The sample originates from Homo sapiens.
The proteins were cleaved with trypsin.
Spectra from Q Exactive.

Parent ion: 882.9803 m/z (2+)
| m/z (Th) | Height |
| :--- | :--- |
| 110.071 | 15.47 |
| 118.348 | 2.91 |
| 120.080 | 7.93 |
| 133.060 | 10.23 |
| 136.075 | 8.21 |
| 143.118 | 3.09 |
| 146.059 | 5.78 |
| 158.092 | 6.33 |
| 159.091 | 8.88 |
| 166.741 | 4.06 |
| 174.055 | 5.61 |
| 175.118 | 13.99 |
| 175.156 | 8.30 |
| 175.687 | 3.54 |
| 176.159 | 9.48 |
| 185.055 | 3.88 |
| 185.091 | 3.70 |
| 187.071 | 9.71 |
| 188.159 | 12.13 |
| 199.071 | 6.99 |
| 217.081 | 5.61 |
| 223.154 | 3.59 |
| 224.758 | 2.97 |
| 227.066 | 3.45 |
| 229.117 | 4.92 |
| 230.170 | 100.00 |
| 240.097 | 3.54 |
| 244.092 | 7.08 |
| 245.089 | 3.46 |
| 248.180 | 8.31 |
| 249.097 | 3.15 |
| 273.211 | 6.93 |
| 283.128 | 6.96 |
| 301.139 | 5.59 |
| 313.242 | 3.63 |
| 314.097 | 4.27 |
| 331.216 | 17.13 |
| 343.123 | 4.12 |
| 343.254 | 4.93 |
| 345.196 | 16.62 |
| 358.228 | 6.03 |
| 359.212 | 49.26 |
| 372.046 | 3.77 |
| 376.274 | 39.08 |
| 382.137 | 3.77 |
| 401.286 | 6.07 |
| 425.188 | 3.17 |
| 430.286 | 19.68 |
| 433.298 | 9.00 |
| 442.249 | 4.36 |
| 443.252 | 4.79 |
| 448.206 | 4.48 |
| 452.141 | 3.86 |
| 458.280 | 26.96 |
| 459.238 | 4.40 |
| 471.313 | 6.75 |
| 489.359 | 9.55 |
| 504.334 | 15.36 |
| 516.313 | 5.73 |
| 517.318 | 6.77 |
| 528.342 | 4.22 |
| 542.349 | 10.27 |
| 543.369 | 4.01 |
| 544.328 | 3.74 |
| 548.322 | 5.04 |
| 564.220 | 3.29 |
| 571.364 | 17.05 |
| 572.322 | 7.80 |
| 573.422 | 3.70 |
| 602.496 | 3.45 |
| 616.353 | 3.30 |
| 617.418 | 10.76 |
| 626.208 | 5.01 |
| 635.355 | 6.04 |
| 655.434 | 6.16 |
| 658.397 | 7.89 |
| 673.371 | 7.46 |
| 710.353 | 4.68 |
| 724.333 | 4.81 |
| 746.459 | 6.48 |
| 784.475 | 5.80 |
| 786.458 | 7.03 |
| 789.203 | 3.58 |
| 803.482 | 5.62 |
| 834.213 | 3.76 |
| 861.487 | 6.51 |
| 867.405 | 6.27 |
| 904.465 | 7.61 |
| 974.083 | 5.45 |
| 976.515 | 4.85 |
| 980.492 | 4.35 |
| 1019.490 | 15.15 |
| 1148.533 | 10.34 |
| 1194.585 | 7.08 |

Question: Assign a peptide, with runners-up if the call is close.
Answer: [+229.1629]-EVLSMDDEIQK[+229.1629] (confidence 99%)

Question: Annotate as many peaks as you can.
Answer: tag ion 230.170, b1 359.212, y1 376.274, b2 458.280, a2 430.286, a1 331.216, b3 571.364, y2 504.334, b7 1019.490, y3 617.418, b8 1148.533, b4 658.397, b6 904.465, y8 1194.585, y5 861.487, y4 746.459, y6 976.515, a3 543.369

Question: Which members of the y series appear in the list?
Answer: y1, y2, y3, y4, y5, y6 and y8.

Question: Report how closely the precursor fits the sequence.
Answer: With a calculated m/z of 882.9763, the error comes to +4.5 ppm.

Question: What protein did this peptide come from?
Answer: Glutamine--fructose-6-phosphate aminotransferase [isomerizing] 1 (GFPT1, Q06210), residues 537 to 547.

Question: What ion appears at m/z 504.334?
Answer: m/z 504.334 is identified as y2, representing the last 2 residues (QK), charge 1+.